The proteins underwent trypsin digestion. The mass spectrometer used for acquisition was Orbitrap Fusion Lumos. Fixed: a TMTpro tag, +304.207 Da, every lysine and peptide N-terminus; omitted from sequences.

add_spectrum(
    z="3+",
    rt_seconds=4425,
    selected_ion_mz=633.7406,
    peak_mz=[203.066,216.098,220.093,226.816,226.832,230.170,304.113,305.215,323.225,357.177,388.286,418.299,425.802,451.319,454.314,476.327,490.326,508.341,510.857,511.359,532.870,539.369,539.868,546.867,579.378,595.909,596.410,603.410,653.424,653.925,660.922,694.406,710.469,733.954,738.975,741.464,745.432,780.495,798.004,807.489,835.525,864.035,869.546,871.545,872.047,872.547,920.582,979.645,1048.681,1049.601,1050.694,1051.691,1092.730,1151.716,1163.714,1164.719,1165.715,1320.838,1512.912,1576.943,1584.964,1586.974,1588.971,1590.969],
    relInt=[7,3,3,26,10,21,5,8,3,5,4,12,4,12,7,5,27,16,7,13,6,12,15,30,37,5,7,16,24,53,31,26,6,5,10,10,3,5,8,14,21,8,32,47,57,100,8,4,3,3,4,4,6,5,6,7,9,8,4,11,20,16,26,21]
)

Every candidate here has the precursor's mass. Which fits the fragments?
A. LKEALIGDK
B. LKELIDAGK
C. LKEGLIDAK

B: LKELIDAGK.

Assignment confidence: almost certain, 99%
Peak identities:
- 451.32: y1
- 508.34: y2
- 579.38: y3
- 694.41: y4
- 807.49: y5
- 920.58: y6
- 741.46: y8²⁺
- 418.30: b1
- 425.80: b2²⁺
- 979.65: b3
- 490.33: b3²⁺
- 1092.73: b4
- 546.87: b4²⁺
- 603.41: b5²⁺
- 1320.84: b6
- 660.92: b6²⁺
- 357.18: int. IDAG
- 305.22: tag ion